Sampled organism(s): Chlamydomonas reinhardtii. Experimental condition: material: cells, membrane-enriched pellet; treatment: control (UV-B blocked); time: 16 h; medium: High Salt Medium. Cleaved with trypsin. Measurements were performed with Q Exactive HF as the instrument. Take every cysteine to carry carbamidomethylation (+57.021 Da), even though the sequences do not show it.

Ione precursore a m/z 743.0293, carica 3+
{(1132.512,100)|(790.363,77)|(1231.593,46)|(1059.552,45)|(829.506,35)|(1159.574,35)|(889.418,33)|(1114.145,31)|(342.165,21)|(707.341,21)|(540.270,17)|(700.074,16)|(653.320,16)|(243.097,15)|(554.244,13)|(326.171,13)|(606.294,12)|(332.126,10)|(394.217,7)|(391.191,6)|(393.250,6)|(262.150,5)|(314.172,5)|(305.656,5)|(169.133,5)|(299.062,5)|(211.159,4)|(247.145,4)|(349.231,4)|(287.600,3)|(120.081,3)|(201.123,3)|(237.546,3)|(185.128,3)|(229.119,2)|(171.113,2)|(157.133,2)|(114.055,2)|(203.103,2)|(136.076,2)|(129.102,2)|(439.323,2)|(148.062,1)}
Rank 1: [+42.0106]-AEVETVPVEVDQVEQAAESR
Posterior probability: 0.90
PTMs: acetylation on the N-terminus
Chemical formula: C93H151N25O38
Error: +0.4 ppm
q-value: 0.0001
Protein: Uncharacterized protein (CHLRE_11g478800v5, A0A2K3D8I4)
Taxon: Chlamydomonas reinhardtii
Observed mass: 2226.066 Da
Fragment matches: y2 (262.150); y3 (391.191); y7 (790.363); y10 (1132.512); y11 (1231.593); b1 (114.055); b2 (243.097); b3 (342.165); b5-H2O (554.244); b6-H2O (653.320); a3 (314.172); TV internal (201.123); EV internal (229.119); PVE internal (326.171)